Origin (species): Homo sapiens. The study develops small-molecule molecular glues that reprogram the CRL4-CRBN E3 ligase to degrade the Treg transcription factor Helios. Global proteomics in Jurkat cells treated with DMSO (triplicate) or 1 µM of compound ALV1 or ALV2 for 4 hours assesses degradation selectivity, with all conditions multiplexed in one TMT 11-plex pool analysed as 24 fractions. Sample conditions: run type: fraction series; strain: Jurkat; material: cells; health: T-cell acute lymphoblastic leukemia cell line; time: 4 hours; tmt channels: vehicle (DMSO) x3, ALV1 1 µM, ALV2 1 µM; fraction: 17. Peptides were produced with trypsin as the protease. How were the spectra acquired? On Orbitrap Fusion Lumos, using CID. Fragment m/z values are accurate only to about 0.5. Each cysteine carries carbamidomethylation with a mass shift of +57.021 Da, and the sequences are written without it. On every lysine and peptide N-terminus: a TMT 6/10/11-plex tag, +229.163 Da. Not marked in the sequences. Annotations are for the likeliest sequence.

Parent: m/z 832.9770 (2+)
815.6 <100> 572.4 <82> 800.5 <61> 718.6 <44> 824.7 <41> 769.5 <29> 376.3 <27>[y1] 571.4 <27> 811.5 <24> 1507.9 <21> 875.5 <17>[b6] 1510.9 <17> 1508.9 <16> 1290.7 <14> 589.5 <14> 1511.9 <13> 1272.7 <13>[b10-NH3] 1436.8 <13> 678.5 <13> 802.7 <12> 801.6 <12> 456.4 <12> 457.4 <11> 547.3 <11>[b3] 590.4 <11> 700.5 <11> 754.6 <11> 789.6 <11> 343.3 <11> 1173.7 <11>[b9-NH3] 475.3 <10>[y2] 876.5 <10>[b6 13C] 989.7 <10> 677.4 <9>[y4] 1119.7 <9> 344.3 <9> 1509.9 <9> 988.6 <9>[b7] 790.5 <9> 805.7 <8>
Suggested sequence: TSEAQELTTVK [very likely]
PTMs: only the fixed ones
Calculated monoisotopic mass: 1663.9398 Da
Precursor error: -0.2 ppm
Share of listed intensity explained: 15%
Cleavages seen: 5 of 10
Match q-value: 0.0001
Protein's organism: Homo sapiens
Order not fixed by the main ion series: T1-E3, A4-E6